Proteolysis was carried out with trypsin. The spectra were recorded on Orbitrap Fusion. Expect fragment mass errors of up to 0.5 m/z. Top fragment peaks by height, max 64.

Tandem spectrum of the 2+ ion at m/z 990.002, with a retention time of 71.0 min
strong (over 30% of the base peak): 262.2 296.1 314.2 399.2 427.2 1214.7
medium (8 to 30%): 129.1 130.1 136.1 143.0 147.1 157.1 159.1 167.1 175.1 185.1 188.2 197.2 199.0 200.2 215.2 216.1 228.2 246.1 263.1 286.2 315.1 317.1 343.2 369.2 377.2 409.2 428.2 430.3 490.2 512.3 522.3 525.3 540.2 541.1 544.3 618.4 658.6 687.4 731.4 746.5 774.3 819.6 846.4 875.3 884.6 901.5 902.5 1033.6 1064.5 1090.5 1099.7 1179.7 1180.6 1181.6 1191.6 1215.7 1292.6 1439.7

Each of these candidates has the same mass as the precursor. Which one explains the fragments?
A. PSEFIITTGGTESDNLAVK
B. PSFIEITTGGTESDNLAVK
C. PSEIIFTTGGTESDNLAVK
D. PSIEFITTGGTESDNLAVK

Candidate C: PSEIIFTTGGTESDNLAVK.

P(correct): 99%
Ions assigned:
m/z 427.2: b(4)
m/z 314.2: b(3)
m/z 399.2: a(4)
m/z 296.1: b(3)-H2O
m/z 129.1: y(1)-H2O
m/z 540.2: b(5)
m/z 185.1: b(2)
m/z 1090.5: y(11)
m/z 1292.6: y(13)
m/z 428.2: b(4) isotope
m/z 1191.6: y(12)
m/z 430.3: y(4)
m/z 512.3: a(5)
m/z 1033.6: y(10)
m/z 746.5: y(7)
m/z 875.3: y(8)
m/z 522.3: b(5)-H2O
m/z 687.4: b(6)
m/z 544.3: y(5)
m/z 157.1: a(2)
m/z 246.1: y(2)
m/z 167.1: b(2)-H2O
m/z 1439.7: y(14)
m/z 409.2: b(4)-H2O
m/z 147.1: y(1)
m/z 286.2: a(3)
m/z 317.1: y(3)
m/z 228.2: y(2)-H2O